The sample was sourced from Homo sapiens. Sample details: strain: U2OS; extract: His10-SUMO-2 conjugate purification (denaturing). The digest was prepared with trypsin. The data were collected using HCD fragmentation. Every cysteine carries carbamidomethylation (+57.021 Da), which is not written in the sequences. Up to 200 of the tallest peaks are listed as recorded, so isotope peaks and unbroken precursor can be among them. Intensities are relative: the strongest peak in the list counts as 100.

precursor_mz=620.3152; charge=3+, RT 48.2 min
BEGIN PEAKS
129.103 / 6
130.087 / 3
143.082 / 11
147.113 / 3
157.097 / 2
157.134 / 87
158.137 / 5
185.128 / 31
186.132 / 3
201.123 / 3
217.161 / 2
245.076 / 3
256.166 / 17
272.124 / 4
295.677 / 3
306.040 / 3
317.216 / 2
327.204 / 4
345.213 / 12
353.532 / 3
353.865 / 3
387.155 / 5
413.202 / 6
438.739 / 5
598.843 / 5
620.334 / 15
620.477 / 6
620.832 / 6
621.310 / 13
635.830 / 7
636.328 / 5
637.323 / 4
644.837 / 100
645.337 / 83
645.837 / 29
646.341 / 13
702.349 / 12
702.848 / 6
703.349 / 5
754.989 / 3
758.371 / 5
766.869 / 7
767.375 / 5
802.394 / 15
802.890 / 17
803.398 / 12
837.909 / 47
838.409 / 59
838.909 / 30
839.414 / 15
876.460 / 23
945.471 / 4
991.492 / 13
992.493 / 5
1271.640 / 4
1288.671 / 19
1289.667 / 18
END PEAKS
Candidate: AIAAEDPSLDFRNNPTK, high
Formula: C80H127N23O28 | Calculated monoisotopic mass: 1857.9221 Da | From protein: KAT8 regulatory NSL complex subunit 1 (KANSL1, Q7Z3B3) | Protein's organism: Homo sapiens | Measured neutral mass: 1857.924 Da
Fragment matches:
ion	m/z
y1-18	129.103
y1-17	130.087
int(AA)	143.082
y1	147.113
a2	157.134
a2 isotope	158.137
b2	185.128
b2 isotope	186.132
int(SL)	201.123
int(ED)	245.076
b3	256.166
int(AAE)	272.124
b4	327.204
y3	345.213
int(DPSL)	413.202
y7(2+)	438.739
y11-18(2+)	635.830
y11-18(2+) isotope	636.328
y11(2+)	644.837
y11(2+) isotope	645.337
y11(2+) 2nd isotope	645.837
y11(2+) 3rd isotope	646.341
y12(2+)	702.349
y12(2+) isotope	702.848
y12(2+) 2nd isotope	703.349
y13(2+)	766.869
y13(2+) isotope	767.375
y14(2+)	802.394
y14(2+) isotope	802.890
y14(2+) 2nd isotope	803.398
y15(2+)	837.909
y15(2+) isotope	838.409
y15(2+) 2nd isotope	838.909
y15(2+) 3rd isotope	839.414
y7	876.460
y8	991.492
y8 isotope	992.493
y11-17	1271.640
y11	1288.671
y11 isotope	1289.667